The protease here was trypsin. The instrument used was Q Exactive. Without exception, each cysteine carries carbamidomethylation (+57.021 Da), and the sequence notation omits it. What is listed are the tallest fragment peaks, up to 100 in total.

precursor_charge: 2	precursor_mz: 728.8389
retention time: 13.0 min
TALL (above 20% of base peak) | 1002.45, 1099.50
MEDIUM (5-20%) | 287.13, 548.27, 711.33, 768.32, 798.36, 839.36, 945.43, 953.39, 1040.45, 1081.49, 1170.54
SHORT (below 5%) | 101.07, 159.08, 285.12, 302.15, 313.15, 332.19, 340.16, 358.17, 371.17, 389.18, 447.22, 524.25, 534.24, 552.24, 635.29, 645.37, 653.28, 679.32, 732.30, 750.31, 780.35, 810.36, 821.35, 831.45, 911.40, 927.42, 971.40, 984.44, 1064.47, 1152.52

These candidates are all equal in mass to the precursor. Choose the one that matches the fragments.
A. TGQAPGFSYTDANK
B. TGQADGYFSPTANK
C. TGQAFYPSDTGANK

A - TGQAPGFSYTDANK. Matched b and y ions by option: 12 for A, 6 for B and 6 for C.

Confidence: almost certain
Fragment matches: {"1099.50": "y10", "1002.45": "y9", "1170.54": "y11", "798.36": "y7", "1081.49": "y10-H2O", "287.13": "b3", "945.43": "y8", "548.27": "y5", "711.33": "y6", "358.17": "b4", "447.22": "y4", "1152.52": "y11-H2O", "984.44": "y9-H2O", "332.19": "y3", "552.24": "int PGFSY", "101.07": "imm. Q", "780.35": "y7-H2O", "389.18": "int PGFS", "159.08": "b2", "340.16": "b4-H2O", "302.15": "int PGF", "927.42": "y8-H2O"}